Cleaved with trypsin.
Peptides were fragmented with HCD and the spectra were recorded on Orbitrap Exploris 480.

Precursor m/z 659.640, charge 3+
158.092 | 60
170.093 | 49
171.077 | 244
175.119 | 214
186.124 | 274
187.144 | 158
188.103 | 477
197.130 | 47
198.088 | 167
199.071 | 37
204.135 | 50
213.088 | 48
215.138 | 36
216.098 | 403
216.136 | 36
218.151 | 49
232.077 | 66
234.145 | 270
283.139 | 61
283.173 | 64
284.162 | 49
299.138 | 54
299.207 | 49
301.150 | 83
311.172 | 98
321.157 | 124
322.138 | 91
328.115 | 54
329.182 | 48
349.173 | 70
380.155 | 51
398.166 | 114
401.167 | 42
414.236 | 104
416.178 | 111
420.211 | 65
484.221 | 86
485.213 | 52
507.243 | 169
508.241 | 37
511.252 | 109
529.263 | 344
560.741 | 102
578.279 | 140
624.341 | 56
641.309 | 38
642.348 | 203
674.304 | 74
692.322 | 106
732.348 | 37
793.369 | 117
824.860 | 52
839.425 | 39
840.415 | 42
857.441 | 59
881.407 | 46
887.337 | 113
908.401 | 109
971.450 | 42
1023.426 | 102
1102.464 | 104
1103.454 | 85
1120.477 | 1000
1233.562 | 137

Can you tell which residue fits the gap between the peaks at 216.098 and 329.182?
It works out to 113.084, which fits leucine or isoleucine (L/I) (residue mass 113.084).

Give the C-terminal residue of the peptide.
Lysine (K)

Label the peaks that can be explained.
234.145 -> y2 +SK, 349.173 -> y3 +D, 420.211 -> y4 +A, 507.243 -> y5 +S, 578.279 -> y6 +A, 692.322 -> y7 +N, 793.369 -> y8 +T, 908.401 -> y9 +D, 1023.426 -> y10 +D, 1120.477 -> y11 +P, 560.741 -> y11^2, 1233.562 -> y12 +I, 881.407 -> y17^2, 216.098 -> b2 +NT, 329.182 -> b3 +L, 857.441 -> b8, 216.136 -> y2-H2O, 674.304 -> y7-H2O, 1102.464 -> y11-H2O, 1103.454 -> y11-NH3, 198.088 -> b2-H2O, 199.071 -> b2-NH3, 311.172 -> b3-H2O, 839.425 -> b8-H2O, 840.415 -> b8-NH3, 188.103 -> a2, 186.124 -> internal GK, 187.144 -> internal TL-CO, 197.130 -> internal TL-H2O, 213.088 -> internal PD, 215.138 -> internal TL, 299.207 -> internal GKI, 301.150 -> internal DGK, 328.115 -> internal PDD, 401.167 -> internal LDDG, 414.236 -> internal DGKI, 416.178 -> internal DDGK

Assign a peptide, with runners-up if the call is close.
  NTLDDGKIPDDTNASADSK	secure, 99%

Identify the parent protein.
Uncharacterized protein (A0A8R2LV52), residues 632 to 650.

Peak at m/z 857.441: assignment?
m/z 857.441 = b8; the first 8 residues (NTLDDGKI), charge 1+.

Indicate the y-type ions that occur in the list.
y2, y3, y4, y5, y6, y7, y8, y9, y10, y11, y12 and y17.